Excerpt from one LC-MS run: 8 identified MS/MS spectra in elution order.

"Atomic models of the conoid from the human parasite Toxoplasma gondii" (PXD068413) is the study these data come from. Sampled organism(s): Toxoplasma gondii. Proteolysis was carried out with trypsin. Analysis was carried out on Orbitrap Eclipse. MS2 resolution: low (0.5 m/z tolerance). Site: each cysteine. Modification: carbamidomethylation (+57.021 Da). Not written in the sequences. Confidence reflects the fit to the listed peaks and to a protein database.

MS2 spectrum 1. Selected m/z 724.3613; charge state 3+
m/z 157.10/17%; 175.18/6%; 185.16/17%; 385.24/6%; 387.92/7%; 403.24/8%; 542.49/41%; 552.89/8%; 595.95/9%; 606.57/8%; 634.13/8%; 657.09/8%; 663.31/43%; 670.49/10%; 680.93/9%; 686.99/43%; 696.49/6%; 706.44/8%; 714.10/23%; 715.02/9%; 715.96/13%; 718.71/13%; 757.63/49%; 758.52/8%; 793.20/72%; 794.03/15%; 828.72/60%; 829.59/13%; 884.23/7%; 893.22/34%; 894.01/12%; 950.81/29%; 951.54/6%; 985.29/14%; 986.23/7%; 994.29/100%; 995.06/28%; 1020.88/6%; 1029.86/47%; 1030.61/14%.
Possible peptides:
- IASDEAASSQKPPDRVEGASR | 99%
Annotated peaks:
m/z 157.10/17% "a2 or y1-H2O"; 175.18/6% "y1"; 185.16/17% "b2"; 385.24/6% "?"; 387.92/7% "y7^2+"; 403.24/8% "?"; 542.49/41% "y10^2+"; 552.89/8% "y16^3+"; 595.95/9% "y17^3+"; 606.57/8% "y11^2+"; 634.13/8% "y18^3+"; 657.09/8% "?"; 663.31/43% "y19^3+"; 670.49/10% "y12^2+"; 680.93/9% "?"; 686.99/43% "y20^3+"; 696.49/6% "?"; 706.44/8% "?"; 714.10/23% "y13^2+"; 715.02/9% "?"; 715.96/13% "?"; 718.71/13% "parent-H2O^3+"; 757.63/49% "y14^2+"; 758.52/8% "?"; 793.20/72% "y15^2+"; 794.03/15% "?"; 828.72/60% "y16^2+"; 829.59/13% "?"; 884.23/7% "?"; 893.22/34% "y17^2+"; 894.01/12% "?"; 950.81/29% "y18^2+"; 951.54/6% "?"; 985.29/14% "?"; 986.23/7% "?"; 994.29/100% "y19^2+"; 995.06/28% "?"; 1020.88/6% "?"; 1029.86/47% "y20^2+"; 1030.61/14% "?".

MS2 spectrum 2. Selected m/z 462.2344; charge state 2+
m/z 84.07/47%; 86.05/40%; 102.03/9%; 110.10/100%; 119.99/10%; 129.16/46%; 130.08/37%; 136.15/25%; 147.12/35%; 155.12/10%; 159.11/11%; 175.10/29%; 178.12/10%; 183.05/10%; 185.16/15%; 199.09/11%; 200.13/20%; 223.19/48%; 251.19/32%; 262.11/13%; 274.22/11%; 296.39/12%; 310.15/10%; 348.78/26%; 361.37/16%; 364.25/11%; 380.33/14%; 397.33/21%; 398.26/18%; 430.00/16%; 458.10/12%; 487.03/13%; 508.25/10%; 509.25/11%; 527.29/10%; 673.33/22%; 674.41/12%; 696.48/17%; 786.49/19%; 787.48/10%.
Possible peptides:
- HLFESYK | 99%
Annotated peaks:
m/z 84.07/47% "?"; 86.05/40% "immonium L/I"; 102.03/9% "?"; 110.10/100% "?"; 119.99/10% "immonium F"; 129.16/46% "y1-H2O"; 130.08/37% "?"; 136.15/25% "immonium Y"; 147.12/35% "y1"; 155.12/10% "?"; 159.11/11% "?"; 175.10/29% "?"; 178.12/10% "?"; 183.05/10% "?"; 185.16/15% "?"; 199.09/11% "?"; 200.13/20% "?"; 223.19/48% "a2"; 251.19/32% "b2"; 262.11/13% "?"; 274.22/11% "?"; 296.39/12% "?"; 310.15/10% "y2"; 348.78/26% "?"; 361.37/16% "?"; 364.25/11% "?"; 380.33/14% "?"; 397.33/21% "y3"; 398.26/18% "b3"; 430.00/16% "?"; 458.10/12% "?"; 487.03/13% "?"; 508.25/10% "y4-H2O"; 509.25/11% "b4-H2O or y4-NH3"; 527.29/10% "b4"; 673.33/22% "y5"; 674.41/12% "y5 isotope"; 696.48/17% "?"; 786.49/19% "y6"; 787.48/10% "y6 isotope".

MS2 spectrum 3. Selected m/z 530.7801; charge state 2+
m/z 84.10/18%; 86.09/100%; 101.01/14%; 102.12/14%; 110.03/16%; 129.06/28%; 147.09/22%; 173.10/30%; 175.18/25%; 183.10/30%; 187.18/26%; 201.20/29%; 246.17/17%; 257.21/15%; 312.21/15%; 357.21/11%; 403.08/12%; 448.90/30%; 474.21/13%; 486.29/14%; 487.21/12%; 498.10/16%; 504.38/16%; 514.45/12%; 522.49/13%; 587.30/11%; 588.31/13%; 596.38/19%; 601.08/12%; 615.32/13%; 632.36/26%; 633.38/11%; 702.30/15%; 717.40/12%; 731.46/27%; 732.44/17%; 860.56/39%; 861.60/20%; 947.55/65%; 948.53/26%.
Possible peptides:
- LSEVQEEVK | 99%
Annotated peaks:
m/z 84.10/18% "?"; 86.09/100% "?"; 101.01/14% "?"; 102.12/14% "?"; 110.03/16% "?"; 129.06/28% "?"; 147.09/22% "y1"; 173.10/30% "a2"; 175.18/25% "?"; 183.10/30% "b2-H2O"; 187.18/26% "?"; 201.20/29% "b2"; 246.17/17% "y2"; 257.21/15% "?"; 312.21/15% "b3-H2O"; 357.21/11% "y3-H2O or y6-H2O^2+"; 403.08/12% "?"; 448.90/30% "?"; 474.21/13% "y8^2+"; 486.29/14% "y4-H2O"; 487.21/12% "?"; 498.10/16% "?"; 504.38/16% "y4"; 514.45/12% "?"; 522.49/13% "?"; 587.30/11% "?"; 588.31/13% "?"; 596.38/19% "?"; 601.08/12% "?"; 615.32/13% "y5-NH3"; 632.36/26% "y5"; 633.38/11% "y5 isotope"; 702.30/15% "?"; 717.40/12% "?"; 731.46/27% "y6"; 732.44/17% "?"; 860.56/39% "y7"; 861.60/20% "y7 isotope"; 947.55/65% "y8"; 948.53/26% "y8 isotope".

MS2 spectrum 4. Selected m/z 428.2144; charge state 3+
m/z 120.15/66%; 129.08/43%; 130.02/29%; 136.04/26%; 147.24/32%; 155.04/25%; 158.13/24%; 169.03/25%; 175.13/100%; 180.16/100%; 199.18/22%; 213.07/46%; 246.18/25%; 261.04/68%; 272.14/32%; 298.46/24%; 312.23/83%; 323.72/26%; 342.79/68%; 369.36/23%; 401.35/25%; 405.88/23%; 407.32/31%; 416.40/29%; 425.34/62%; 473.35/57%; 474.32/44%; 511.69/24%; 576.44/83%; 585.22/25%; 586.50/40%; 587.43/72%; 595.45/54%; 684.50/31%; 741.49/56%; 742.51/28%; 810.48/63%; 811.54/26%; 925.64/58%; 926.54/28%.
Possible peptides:
- IM[Oxidation]PDSFCLKR | 99%
Annotated peaks:
m/z 120.15/66% "immonium F"; 129.08/43% "?"; 130.02/29% "?"; 136.04/26% "?"; 147.24/32% "?"; 155.04/25% "?"; 158.13/24% "y1-NH3"; 169.03/25% "?"; 175.13/100% "y1"; 180.16/100% "?"; 199.18/22% "?"; 213.07/46% "?"; 246.18/25% "?"; 261.04/68% "?"; 272.14/32% "?"; 298.46/24% "?"; 312.23/83% "?"; 323.72/26% "?"; 342.79/68% "?"; 369.36/23% "?"; 401.35/25% "?"; 405.88/23% "y6^2+"; 407.32/31% "?"; 416.40/29% "y3"; 425.34/62% "b7-H2O^2+"; 473.35/57% "b4"; 474.32/44% "?"; 511.69/24% "y8^2+"; 576.44/83% "y4"; 585.22/25% "y9^2+"; 586.50/40% "?"; 587.43/72% "?"; 595.45/54% "?"; 684.50/31% "?"; 741.49/56% "?"; 742.51/28% "?"; 810.48/63% "y6"; 811.54/26% "y6 isotope"; 925.64/58% "y7"; 926.54/28% "y7 isotope".

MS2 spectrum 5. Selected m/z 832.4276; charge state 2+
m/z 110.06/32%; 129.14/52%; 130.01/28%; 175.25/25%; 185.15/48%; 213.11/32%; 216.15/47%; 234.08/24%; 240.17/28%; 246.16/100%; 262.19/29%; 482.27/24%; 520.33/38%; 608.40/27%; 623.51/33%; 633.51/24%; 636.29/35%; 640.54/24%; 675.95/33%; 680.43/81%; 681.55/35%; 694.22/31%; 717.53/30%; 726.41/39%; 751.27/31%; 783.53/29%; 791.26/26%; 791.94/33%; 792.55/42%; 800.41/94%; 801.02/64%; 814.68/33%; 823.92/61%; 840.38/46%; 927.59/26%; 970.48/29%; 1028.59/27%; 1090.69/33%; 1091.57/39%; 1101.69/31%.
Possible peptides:
- VLTANHTFM[Oxidation]LGTQSK | 99%
Annotated peaks:
m/z 110.06/32% "immonium H"; 129.14/52% "y1-H2O"; 130.01/28% "?"; 175.25/25% "?"; 185.15/48% "a2"; 213.11/32% "b2"; 216.15/47% "?"; 234.08/24% "y2"; 240.17/28% "?"; 246.16/100% "?"; 262.19/29% "?"; 482.27/24% "b5-NH3"; 520.33/38% "y5"; 608.40/27% "a6"; 623.51/33% "?"; 633.51/24% "y6"; 636.29/35% "b6"; 640.54/24% "y11^2+"; 675.95/33% "y12^2+"; 680.43/81% "?"; 681.55/35% "?"; 694.22/31% "?"; 717.53/30% "y13-H2O^2+"; 726.41/39% "y13^2+"; 751.27/31% "?"; 783.53/29% "?"; 791.26/26% "?"; 791.94/33% "?"; 792.55/42% "?"; 800.41/94% "?"; 801.02/64% "?"; 814.68/33% "?"; 823.92/61% "?"; 840.38/46% "?"; 927.59/26% "y8"; 970.48/29% "?"; 1028.59/27% "y9"; 1090.69/33% "?"; 1091.57/39% "?"; 1101.69/31% "?".

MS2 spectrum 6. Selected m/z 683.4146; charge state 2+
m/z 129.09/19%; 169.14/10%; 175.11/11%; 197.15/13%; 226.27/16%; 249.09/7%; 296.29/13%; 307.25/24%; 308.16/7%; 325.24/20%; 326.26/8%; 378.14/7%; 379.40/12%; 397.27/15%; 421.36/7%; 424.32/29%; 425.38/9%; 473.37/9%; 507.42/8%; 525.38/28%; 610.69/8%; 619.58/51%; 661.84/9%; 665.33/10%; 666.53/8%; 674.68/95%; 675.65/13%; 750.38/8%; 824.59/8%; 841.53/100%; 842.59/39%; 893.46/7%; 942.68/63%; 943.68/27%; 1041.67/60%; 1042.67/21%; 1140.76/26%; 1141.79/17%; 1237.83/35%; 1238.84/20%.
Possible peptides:
- KPVVTPGTLGIQR | 99%
Annotated peaks:
m/z 129.09/19% "?"; 169.14/10% "?"; 175.11/11% "y1"; 197.15/13% "?"; 226.27/16% "b2"; 249.09/7% "?"; 296.29/13% "?"; 307.25/24% "b3-H2O"; 308.16/7% "?"; 325.24/20% "b3"; 326.26/8% "?"; 378.14/7% "?"; 379.40/12% "?"; 397.27/15% "?"; 421.36/7% "y8^2+"; 424.32/29% "b4"; 425.38/9% "b4 isotope"; 473.37/9% "y4"; 507.42/8% "b5-H2O"; 525.38/28% "b5"; 610.69/8% "?"; 619.58/51% "y12^2+"; 661.84/9% "?"; 665.33/10% "?"; 666.53/8% "?"; 674.68/95% "parent-H2O^2+"; 675.65/13% "?"; 750.38/8% "?"; 824.59/8% "y8-NH3"; 841.53/100% "y8"; 842.59/39% "y8 isotope"; 893.46/7% "b9"; 942.68/63% "y9"; 943.68/27% "y9 isotope"; 1041.67/60% "y10"; 1042.67/21% "y10 isotope"; 1140.76/26% "y11"; 1141.79/17% "y11 isotope"; 1237.83/35% "y12"; 1238.84/20% "y12 isotope".

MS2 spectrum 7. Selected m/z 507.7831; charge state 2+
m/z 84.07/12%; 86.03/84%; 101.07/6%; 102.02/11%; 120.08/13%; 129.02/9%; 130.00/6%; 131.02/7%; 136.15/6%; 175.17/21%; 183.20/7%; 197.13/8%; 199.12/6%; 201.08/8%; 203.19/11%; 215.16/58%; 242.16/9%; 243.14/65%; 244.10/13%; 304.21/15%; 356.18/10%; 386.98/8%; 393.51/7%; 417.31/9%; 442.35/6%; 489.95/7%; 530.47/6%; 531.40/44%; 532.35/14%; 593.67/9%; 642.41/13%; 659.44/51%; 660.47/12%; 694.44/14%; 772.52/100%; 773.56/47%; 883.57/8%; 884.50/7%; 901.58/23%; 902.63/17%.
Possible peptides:
- LELQNIER | 99%
Annotated peaks:
m/z 84.07/12% "?"; 86.03/84% "?"; 101.07/6% "?"; 102.02/11% "?"; 120.08/13% "?"; 129.02/9% "?"; 130.00/6% "?"; 131.02/7% "?"; 136.15/6% "?"; 175.17/21% "y1"; 183.20/7% "?"; 197.13/8% "?"; 199.12/6% "?"; 201.08/8% "?"; 203.19/11% "?"; 215.16/58% "a2"; 242.16/9% "?"; 243.14/65% "b2"; 244.10/13% "?"; 304.21/15% "y2"; 356.18/10% "b3"; 386.98/8% "y6^2+"; 393.51/7% "?"; 417.31/9% "y3"; 442.35/6% "y7-H2O^2+"; 489.95/7% "?"; 530.47/6% "?"; 531.40/44% "y4"; 532.35/14% "y4 isotope"; 593.67/9% "?"; 642.41/13% "y5-NH3"; 659.44/51% "y5"; 660.47/12% "y5 isotope"; 694.44/14% "b6-NH3"; 772.52/100% "y6"; 773.56/47% "y6 isotope"; 883.57/8% "y7-H2O"; 884.50/7% "?"; 901.58/23% "y7"; 902.63/17% "y7 isotope".

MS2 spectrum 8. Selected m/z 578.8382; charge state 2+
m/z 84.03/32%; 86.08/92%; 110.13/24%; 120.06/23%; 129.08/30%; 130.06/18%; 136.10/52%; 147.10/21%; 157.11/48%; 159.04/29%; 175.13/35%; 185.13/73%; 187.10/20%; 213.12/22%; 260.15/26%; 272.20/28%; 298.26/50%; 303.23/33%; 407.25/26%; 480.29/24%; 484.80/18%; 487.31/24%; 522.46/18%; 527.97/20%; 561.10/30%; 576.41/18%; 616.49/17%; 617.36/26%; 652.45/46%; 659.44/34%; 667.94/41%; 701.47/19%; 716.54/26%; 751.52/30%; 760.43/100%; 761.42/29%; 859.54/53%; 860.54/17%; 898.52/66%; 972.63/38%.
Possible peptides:
- ALLVTQLDQR | 99%
Annotated peaks:
m/z 84.03/32% "?"; 86.08/92% "immonium L/I"; 110.13/24% "?"; 120.06/23% "?"; 129.08/30% "?"; 130.06/18% "?"; 136.10/52% "?"; 147.10/21% "?"; 157.11/48% "a2 or y1-H2O"; 159.04/29% "?"; 175.13/35% "y1"; 185.13/73% "b2"; 187.10/20% "?"; 213.12/22% "?"; 260.15/26% "?"; 272.20/28% "?"; 298.26/50% "b3"; 303.23/33% "y2"; 407.25/26% "?"; 480.29/24% "b5-H2O"; 484.80/18% "?"; 487.31/24% "?"; 522.46/18% "?"; 527.97/20% "?"; 561.10/30% "?"; 576.41/18% "?"; 616.49/17% "?"; 617.36/26% "?"; 652.45/46% "?"; 659.44/34% "y5"; 667.94/41% "?"; 701.47/19% "?"; 716.54/26% "?"; 751.52/30% "?"; 760.43/100% "y6"; 761.42/29% "y6 isotope"; 859.54/53% "y7"; 860.54/17% "y7 isotope"; 898.52/66% "?"; 972.63/38% "y8".